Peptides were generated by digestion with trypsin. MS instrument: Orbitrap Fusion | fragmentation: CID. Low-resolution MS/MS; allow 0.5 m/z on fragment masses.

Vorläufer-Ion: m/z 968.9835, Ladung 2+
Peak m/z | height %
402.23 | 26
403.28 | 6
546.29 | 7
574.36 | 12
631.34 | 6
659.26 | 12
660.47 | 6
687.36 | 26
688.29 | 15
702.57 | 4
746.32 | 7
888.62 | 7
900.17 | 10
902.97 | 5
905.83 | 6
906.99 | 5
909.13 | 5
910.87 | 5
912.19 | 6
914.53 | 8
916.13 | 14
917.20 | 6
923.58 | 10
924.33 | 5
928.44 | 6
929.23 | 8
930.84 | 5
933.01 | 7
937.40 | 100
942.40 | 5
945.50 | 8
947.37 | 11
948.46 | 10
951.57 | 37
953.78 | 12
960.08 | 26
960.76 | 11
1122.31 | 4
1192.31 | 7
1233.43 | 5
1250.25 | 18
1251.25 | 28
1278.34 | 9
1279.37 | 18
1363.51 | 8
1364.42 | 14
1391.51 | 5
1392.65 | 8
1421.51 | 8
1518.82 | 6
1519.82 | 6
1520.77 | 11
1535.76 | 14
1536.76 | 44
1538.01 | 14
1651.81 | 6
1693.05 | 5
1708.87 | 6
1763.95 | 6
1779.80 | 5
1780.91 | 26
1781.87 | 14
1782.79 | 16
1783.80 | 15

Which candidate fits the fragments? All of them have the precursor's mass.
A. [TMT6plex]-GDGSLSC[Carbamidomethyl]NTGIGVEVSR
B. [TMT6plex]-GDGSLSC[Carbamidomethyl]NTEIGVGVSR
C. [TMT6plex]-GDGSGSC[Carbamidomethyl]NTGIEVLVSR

Answer: B ([TMT6plex]-GDGSLSC[Carbamidomethyl]NTEIGVGVSR). Counting the matched b and y ions gives 8 for A, 13 for B and 7 for C.

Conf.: 99%
Peak identities:
y6: 574.36
y7: 687.36
y15: 1535.76
b2: 402.23
b4: 546.29
b5: 659.26
b6: 746.32
b11: 1363.51
y15-17: 1518.82
b10-17: 1233.43
a5: 631.34
a12: 1392.65
precursor-18^2+: 960.08
precursor-17^2+: 960.76
b2 isotope: 403.28